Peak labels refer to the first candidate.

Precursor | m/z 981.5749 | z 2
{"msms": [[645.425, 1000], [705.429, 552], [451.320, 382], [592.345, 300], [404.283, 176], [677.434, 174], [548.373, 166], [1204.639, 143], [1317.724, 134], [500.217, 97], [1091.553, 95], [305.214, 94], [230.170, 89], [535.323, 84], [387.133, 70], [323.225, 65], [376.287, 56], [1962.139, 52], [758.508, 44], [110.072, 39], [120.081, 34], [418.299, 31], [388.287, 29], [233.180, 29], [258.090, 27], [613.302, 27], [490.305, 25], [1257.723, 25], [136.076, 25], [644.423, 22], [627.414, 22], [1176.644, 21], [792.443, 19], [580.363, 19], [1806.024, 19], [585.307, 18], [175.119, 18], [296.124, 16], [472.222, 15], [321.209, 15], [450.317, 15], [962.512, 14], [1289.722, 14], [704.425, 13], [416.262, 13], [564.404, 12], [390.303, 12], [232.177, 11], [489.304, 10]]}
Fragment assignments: int(PC[Carbamidomethyl]) = 258.09; cleaved tag = 305.21; a1+ = 376.29; int(PC[Carbamidomethyl]E) = 387.13; b1+ = 404.28; y1+ = 451.32; int(IPC[Carbamidomethyl]E) = 500.22; b2+ = 535.32; y2+ = 548.37; b3+ = 592.35; int(PC[Carbamidomethyl]ELI) = 613.30; y3-H2O+ = 627.41; y3+ = 645.43; a4+ = 677.43; b4+ = 705.43; y4+ = 758.51; b6+ = 962.51; b7+ = 1091.55; a8+ = 1176.64; b8+ = 1204.64; y8+ = 1257.72; a9+ = 1289.72; b9+ = 1317.72; precursor+ = 1962.14
Peptide matches:
1. [TMTpro]-VMGIPC[Carbamidomethyl]ELIPPK[TMTpro] - 0.99
Mods: a TMTpro tag on the N-terminus, carbamidomethylation on C6 and a TMTpro tag on K12
Precursor mass error: +0.7 ppm
Explained intensity: 86%
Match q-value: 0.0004
Protein: Pyruvate dehydrogenase phosphatase regulatory subunit, mitochondrial (PDPR, A0A9F2R8W8)
Protein positions: 149-160
Species: Python bivittatus
Measured neutral mass: 1961.135 Da

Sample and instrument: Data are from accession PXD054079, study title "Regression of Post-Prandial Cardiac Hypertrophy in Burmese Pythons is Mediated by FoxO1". The biological source of the sample is Python bivittatus. Experimental condition: material: heart ventricle tissue; mixed: pooled feeding timepoints (TMT multiplex). Enzyme used for proteolysis: trypsin. For these measurements the instrument was Q Exactive HF-X. Charge deconvolution was applied to those fragments whose charge was readable.